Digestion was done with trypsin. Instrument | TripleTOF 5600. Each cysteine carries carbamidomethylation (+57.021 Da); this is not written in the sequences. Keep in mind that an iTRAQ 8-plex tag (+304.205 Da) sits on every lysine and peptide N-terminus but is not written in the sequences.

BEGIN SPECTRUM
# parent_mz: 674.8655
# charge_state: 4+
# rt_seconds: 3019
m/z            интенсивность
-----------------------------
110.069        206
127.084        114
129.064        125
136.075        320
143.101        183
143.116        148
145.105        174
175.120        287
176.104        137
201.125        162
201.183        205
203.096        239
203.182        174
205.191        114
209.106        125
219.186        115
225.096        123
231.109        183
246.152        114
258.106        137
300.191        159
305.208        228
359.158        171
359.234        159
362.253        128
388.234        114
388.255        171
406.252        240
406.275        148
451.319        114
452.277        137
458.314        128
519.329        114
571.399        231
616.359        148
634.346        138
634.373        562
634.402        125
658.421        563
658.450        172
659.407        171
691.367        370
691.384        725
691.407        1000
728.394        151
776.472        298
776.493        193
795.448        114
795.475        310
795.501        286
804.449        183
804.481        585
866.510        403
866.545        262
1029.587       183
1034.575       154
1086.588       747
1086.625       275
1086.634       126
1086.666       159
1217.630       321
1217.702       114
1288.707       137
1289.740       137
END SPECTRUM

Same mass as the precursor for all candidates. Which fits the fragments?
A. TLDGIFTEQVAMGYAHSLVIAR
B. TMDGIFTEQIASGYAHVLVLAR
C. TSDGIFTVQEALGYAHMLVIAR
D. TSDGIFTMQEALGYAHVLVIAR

A, i.e. TLDGIFTEQVAMGYAHSLVIAR.

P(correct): 99%
Assigned peaks:
  110.069 Imm-H
  136.075 Imm-Y
  175.120 y1
  225.096 internal-HS
  246.152 y2
  258.106 internal-EQ
  300.191 internal-SLV
  305.208 intact tag
  359.234 y3
  406.252 b1
  458.314 y4
  571.399 y5
  616.359 b3-H2O
  634.373 b3
  658.421 y6
  691.384 b4
  795.475 y7
  804.481 b5
  866.510 y8
  1029.587 y9
  1034.575 b7-H2O
  1086.588 y10
  1217.630 y11
  1288.707 y12